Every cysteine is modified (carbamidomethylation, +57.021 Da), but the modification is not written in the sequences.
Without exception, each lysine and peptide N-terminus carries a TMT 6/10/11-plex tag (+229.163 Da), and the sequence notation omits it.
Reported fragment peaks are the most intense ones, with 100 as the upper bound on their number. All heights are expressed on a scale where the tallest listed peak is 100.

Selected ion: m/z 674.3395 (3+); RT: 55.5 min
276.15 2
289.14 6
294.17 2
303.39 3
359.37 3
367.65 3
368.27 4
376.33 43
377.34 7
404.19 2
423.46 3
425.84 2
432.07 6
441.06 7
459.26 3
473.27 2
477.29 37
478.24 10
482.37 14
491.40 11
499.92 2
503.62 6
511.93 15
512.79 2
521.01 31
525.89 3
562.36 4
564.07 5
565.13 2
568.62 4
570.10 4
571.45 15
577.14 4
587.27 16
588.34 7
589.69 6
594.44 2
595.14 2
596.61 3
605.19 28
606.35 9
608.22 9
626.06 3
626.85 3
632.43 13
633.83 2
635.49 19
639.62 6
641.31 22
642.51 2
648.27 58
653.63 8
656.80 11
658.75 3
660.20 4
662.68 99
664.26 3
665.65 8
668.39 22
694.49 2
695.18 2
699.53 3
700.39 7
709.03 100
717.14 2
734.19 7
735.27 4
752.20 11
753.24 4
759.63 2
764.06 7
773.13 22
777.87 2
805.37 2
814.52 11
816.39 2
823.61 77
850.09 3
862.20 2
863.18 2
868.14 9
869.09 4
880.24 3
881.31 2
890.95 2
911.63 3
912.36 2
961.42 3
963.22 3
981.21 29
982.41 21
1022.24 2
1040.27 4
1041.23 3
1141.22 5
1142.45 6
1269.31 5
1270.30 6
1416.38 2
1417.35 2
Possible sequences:
1) DYSDGTICQFQTK: almost certain
Modified residues: only the fixed ones | Mass error: -0.5 ppm | Matched intensity: 60% | Bond coverage: 9 of 12 | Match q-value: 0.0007 | Organism: Mus musculus | Observed mass: 2019.997 Da | Residues whose order the peaks leave open: D1-S3, G5-T6
Annotated peaks:
* 709.03 = b10++
* 823.61 = b12++
* 376.33 = y1+
* 477.29 = y2+
* 521.01 = y6++
* 981.21 = b7+
* 605.19 = y3+
* 773.13 = b11++
* 668.39 = precursor-H2O+++
* 982.41 = b7+ isotope
* 635.49 = b9++
* 587.27 = y3-H2O+
* 571.45 = b8++
* 511.93 = y6-H2O++ or y6-NH3++
* 482.37 = b7-H2O++
* 814.52 = b12-H2O++
* 491.40 = b7++
* 752.20 = y4+
* 656.80 = y9++
* 478.24 = y2+ isotope
* 606.35 = y3+ isotope
* 868.14 = b6+
* 377.34 = y1+ isotope
* 734.19 = y4-H2O+
* 588.34 = y3-H2O+ isotope
* 1141.22 = b8+
* 1269.31 = b9+
* 1040.27 = y6+
* 753.24 = y4+ isotope
* 869.09 = b6+ isotope
* 880.24 = y5+
* 1041.23 = y6+ isotope
* 881.31 = y5+ isotope
* 1416.38 = b10+
* 1417.35 = b10+ isotope
* 595.14 = b3+

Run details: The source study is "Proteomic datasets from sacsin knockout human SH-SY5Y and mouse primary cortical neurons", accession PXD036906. Sample source (organism): Mus musculus. The peptides come from proteins digested with trypsin. Fragmentation was done with CID. Low-resolution MS/MS; allow 0.5 m/z on fragment masses.